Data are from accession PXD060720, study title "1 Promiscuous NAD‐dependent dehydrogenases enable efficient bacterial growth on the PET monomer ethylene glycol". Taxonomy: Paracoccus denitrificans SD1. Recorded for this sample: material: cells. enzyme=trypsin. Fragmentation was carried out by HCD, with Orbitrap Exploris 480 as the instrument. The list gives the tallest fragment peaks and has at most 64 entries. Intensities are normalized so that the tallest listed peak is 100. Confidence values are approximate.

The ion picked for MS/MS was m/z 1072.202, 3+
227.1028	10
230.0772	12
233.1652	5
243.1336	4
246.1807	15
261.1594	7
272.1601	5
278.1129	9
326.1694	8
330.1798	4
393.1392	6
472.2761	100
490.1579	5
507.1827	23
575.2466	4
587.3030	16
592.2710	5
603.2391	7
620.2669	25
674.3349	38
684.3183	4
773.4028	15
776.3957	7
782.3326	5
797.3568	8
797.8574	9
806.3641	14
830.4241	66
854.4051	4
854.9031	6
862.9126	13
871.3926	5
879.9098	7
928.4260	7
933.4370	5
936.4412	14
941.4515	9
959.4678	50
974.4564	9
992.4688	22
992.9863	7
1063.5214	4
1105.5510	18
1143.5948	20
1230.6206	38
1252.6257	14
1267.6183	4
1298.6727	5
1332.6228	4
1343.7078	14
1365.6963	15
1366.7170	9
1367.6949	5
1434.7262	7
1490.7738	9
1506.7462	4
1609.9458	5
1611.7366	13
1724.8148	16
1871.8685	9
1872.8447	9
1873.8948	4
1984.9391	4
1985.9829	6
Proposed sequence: DNYNIPLIHADESELFLSALEGVSDPEVK
How sure: very strong
PTMs: none | Chemical formula: C143H220N34O50 | From protein: GMP synthase [glutamine-hydrolyzing] (guaA, A1B8B9) | Measured neutral mass: 3213.584 Da | Order not fixed by the main ion series: D1-N2, P6-E14, A19-L20, P26-E27, V28-K29
Peak annotations:
y2+: 246.18
y4+: 472.28
y5+: 587.30
y6+: 674.33
y7+: 773.40
y8+: 830.42
y9+: 959.47
y11+: 1143.59
y12+: 1230.62
y13+: 1343.71
y14+: 1490.77
b2+: 230.08
b3+: 393.14
b4+: 507.18
b5+: 620.27
b14+: 1611.74
b14++: 806.36
b15+: 1724.81
b15++: 862.91
b16+: 1871.87
b16++: 936.44
b17++: 992.99
y9-H2O+: 941.45
b4-NH3+: 490.16
b5-NH3+: 603.24
b9-NH3+: 1063.52
b14-H2O++: 797.36
b14-NH3++: 797.86
a5+: 592.27
internal PE: 227.10
internal LF-CO: 233.17
internal EL: 243.13
internal LF: 261.16
internal LSA: 272.16
internal NY: 278.11
internal PEV: 326.17